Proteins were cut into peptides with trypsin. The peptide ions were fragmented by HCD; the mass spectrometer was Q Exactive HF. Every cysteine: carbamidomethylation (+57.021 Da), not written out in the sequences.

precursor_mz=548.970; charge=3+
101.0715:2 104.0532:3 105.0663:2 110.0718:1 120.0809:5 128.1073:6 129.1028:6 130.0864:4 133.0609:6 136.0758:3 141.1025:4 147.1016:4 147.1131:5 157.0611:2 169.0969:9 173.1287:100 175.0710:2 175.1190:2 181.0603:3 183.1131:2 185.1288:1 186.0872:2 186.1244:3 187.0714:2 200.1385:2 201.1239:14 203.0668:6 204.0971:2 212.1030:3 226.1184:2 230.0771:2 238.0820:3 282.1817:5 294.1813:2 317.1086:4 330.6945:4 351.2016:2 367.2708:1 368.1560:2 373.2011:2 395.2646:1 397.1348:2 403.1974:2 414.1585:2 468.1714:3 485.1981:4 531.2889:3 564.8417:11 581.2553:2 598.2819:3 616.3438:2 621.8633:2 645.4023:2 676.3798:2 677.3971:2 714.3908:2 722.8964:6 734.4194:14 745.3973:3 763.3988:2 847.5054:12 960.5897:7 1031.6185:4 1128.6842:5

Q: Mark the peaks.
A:
120.08 immonium F
129.10 y1-H2O
130.09 y1-NH3
141.10 int(PA-CO)
147.11 y1
169.10 int(PA)
173.13 a2
175.07 int(SD-CO)
183.11 b2-H2O
185.13 int(AL)
186.12 int(GK)
201.12 b2
203.07 int(SD)
212.10 int(NP)
230.08 int(DN)
282.18 int(PAL)
294.18 y2
317.11 int(SDN)
330.69 y6-NH3++
351.20 y3
395.26 int(PALL)
403.20 int(PTGF)
531.29 y5-H2O
564.84 y11++
621.86 y12++
677.40 y6
722.90 y14++
734.42 y7
847.51 y8
960.59 y9
1031.62 y10
1128.68 y11

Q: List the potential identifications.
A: SISDNPALLGKPTGFK (confidence 99%)

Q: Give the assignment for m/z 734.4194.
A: m/z 734.4194 is due to y7, that is, the last 7 residues (GKPTGFK), charge 1+.

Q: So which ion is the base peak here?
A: You are looking at a2 at m/z 173.1287, which corresponds to the first 2 residues (SI), charge 1+, minus CO.